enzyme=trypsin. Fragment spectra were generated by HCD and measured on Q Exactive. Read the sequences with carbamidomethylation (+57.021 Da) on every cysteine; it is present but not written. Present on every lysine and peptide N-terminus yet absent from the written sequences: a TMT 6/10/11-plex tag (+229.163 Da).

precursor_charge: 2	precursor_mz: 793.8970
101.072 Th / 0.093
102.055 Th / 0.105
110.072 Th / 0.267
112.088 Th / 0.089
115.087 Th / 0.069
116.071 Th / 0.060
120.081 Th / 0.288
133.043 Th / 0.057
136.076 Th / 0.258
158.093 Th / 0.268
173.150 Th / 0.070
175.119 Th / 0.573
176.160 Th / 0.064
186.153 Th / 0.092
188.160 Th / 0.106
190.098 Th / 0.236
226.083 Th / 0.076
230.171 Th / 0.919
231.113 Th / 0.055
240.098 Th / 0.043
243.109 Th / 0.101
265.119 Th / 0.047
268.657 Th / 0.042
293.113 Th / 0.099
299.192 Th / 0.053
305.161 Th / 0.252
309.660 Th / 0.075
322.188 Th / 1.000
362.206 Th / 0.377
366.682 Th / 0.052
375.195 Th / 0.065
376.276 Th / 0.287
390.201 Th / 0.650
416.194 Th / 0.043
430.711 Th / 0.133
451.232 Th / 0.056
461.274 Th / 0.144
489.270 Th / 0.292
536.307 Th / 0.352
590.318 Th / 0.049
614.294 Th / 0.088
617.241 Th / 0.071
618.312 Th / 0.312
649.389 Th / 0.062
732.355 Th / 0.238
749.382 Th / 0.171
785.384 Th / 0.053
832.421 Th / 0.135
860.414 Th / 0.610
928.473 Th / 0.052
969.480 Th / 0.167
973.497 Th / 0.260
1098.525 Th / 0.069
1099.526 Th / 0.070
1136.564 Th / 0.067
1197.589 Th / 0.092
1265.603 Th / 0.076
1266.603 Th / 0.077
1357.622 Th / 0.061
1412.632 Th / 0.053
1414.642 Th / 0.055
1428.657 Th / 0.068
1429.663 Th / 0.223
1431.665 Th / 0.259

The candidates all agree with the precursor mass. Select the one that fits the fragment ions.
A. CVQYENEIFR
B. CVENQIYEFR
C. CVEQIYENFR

B, peptide CVENQIYEFR. Number of matched b and y ions: 7 for A, 15 for B and 9 for C.

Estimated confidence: 99%
Fragment ions: 101.072: Imm-Q, 102.055: Imm-E, 112.088: Imm-R-NH3, 120.081: Imm-F, 133.043: Imm-C(cam), 136.076: Imm-Y, 158.093: y1-NH3, 175.119: y1, 230.171: whole tag, 243.109: internal-NQ, 265.119: internal-YE-CO, 293.113: internal-YE, 305.161: y2-NH3, 322.188: y2, 362.206: a1, 390.201: b1, 451.232: y3, 461.274: a2, 489.270: b2, 590.318: a3, 614.294: y4, 618.312: b3, 732.355: b4, 785.384: precursor-NH3++, 832.421: a5, 860.414: b5, 969.480: y7, 973.497: b6, 1098.525: y8, 1099.526: y8 isotope, 1136.564: b7, 1197.589: y9, 1265.603: b8, 1266.603: b8 isotope